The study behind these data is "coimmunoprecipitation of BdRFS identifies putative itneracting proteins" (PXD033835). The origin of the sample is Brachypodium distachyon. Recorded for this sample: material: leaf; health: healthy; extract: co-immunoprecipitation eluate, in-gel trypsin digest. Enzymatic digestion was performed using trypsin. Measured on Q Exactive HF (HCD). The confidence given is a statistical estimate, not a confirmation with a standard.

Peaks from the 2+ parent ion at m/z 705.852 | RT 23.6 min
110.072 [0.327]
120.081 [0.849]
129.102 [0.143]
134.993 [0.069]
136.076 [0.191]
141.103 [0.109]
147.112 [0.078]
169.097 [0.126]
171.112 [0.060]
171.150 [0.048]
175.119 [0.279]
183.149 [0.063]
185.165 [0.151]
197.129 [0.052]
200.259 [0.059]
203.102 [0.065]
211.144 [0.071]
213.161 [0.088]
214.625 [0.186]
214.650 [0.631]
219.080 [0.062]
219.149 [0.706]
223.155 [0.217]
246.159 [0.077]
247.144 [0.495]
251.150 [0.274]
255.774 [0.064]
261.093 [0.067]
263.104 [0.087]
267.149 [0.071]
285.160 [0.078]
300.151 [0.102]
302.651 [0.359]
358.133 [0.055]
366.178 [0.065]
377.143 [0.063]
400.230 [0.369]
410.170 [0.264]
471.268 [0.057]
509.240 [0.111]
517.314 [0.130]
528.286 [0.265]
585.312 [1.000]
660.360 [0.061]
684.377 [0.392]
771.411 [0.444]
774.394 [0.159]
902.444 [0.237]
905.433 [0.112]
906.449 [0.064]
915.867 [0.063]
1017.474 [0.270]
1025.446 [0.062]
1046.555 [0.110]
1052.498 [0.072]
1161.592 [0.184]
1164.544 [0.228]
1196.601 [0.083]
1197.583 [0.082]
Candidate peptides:
1. VFFDMSVGGAPAGR - 99%
Mods: none
Elemental formula: C63H95N17O18S
Calculated mass: 1409.6762 Da
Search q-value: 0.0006
Order not fixed by the main ion series: V1-F2, P11-G13
Interpreted peaks: 585.312 -> y7; 120.081 -> immonium F; 219.149 -> a2; 247.144 -> b2; 771.411 -> y9; 684.377 -> y8; 400.230 -> y4; 175.119 -> y1; 1017.474 -> y11; 528.286 -> y6; 410.170 -> int FFD; 902.444 -> y10; 1164.544 -> y12; 169.097 -> int AP; 509.240 -> b4; 141.103 -> int AP-CO; 263.104 -> int FD; 219.080 -> int MS; 471.268 -> y5